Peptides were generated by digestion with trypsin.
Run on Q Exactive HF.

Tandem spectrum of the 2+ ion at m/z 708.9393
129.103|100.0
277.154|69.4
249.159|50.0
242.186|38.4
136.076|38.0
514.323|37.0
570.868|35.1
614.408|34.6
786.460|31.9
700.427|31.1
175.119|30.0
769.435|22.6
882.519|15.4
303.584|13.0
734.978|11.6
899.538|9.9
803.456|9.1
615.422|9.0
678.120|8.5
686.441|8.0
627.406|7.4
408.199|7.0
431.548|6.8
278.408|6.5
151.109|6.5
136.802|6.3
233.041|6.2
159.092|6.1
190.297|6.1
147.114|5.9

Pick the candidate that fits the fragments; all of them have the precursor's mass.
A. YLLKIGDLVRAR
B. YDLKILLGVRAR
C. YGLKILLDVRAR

A, which is YLLKIGDLVRAR.

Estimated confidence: 99%
Peak identities: 277.154 is b2 | 249.159 is a2 | 242.186 is internal-LK | 136.076 is imm(Y) | 514.323 is y9^2+ | 570.868 is y10^2+ | 614.408 is y5 | 786.460 is y7 | 700.427 is precursor-NH3^2+ | 175.119 is y1 | 769.435 is y7-NH3 | 882.519 is y8-NH3 | 899.538 is y8 | 803.456 is b7 | 627.406 is y11^2+